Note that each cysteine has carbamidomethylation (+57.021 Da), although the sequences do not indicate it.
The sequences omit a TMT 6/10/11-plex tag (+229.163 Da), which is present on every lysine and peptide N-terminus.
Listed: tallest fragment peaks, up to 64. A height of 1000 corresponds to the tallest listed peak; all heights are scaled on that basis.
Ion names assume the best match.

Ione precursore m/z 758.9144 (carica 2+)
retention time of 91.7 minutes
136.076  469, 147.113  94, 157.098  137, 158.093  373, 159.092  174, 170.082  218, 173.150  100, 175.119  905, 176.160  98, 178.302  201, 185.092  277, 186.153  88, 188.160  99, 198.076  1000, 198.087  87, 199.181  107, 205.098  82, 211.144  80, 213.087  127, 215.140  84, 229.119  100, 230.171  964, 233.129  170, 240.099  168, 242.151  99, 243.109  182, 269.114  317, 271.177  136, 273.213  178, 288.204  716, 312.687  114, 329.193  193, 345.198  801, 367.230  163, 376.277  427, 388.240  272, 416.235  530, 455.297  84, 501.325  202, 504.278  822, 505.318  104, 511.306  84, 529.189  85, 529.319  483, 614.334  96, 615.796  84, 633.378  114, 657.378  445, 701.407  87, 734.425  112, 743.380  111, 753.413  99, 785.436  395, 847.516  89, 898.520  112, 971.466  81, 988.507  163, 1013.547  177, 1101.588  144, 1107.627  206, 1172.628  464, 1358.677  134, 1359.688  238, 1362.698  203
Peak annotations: 158.09 is y1-NH3, 175.12 is y1, 229.12 is int(LD), 230.17 is cleaved tag, 242.15 is int(IQ), 271.18 is y2-NH3, 288.20 is y2, 345.20 is b1, 388.24 is a2, 416.24 is b2, 501.33 is a3, 504.28 is y4, 511.31 is b3-H2O, 529.32 is b3, 657.38 is b4, 785.44 is b5, 898.52 is b6, 988.51 is y8, 1013.55 is b7, 1101.59 is y9, 1172.63 is y10
Call: DAIQQLDSELR (prob. 99%)
Monoisotopic mass: 1515.8096 Da; Precursor mass error: +3.1 ppm; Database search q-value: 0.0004; Source protein: Neurofilament heavy polypeptide (Nefh, P19246); Location: 360-370; Order not shown by the fragments: S8-E9

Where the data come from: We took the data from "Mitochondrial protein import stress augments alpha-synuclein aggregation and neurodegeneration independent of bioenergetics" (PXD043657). This one is from Mus musculus. Sample details: material: spinal cord, Triton X-100 insoluble fraction; extract: 0.5% Triton X-100 insoluble fraction. The proteins underwent trypsin digestion. Mass spectrometer used: Orbitrap Fusion Lumos.